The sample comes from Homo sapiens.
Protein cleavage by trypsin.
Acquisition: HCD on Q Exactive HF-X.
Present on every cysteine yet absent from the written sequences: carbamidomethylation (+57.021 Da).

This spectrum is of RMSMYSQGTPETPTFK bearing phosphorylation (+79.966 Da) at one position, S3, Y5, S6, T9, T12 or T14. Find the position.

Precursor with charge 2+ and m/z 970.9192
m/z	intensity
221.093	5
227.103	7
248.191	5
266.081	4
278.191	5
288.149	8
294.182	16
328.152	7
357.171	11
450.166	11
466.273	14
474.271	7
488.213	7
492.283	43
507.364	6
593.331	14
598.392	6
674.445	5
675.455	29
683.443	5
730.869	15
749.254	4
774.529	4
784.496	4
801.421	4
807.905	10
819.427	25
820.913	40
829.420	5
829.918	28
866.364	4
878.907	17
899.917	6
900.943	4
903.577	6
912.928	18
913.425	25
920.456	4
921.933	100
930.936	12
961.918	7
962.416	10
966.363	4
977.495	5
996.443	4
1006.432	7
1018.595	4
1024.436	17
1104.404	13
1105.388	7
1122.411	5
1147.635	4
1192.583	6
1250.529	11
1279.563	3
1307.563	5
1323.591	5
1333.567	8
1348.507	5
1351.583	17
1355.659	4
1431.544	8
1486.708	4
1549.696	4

Modification site S3, peptide RMS[Phospho]MYSQGTPETPTFK. A fit to y12 at 1355.659 and y13 at 1486.708 is obtained with S3 and not with Y5. b5 at 749.254, y11 at 1192.583 and y13 at 1486.708 can be matched with the modification on S3, but not with it on S6. Placement on S3 fits b5 at 749.254, y9 at 977.495 and y11 at 1192.583; placement on T9 does not.

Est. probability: 99%
Fragment assignments: 921.933 is p-H3PO4++; 492.283 is y4; 819.427 is y7; 1351.583 is b12-H3PO4; 1024.436 is b9-H3PO4; 294.182 is y2; 593.331 is y5; 1104.404 is b9-H2O; 1250.529 is b11-H3PO4; 357.171 is b3-H3PO4; 962.416 is p-NH3++; 288.149 is b2; 1431.544 is b12-H2O; 328.152 is int(TPE); 961.918 is p-H2O++; 1105.388 is b9-NH3; 474.271 is y4-H2O; 227.103 is int(PE); 488.213 is b4-H3PO4; 1192.583 is y11; 1122.411 is b9; 1348.507 is b11; 977.495 is y9; 1549.696 is b14-H3PO4; 749.254 is b5; 801.421 is y7-H2O; 866.364 is b7-H3PO4; 1486.708 is y13; 1355.659 is y12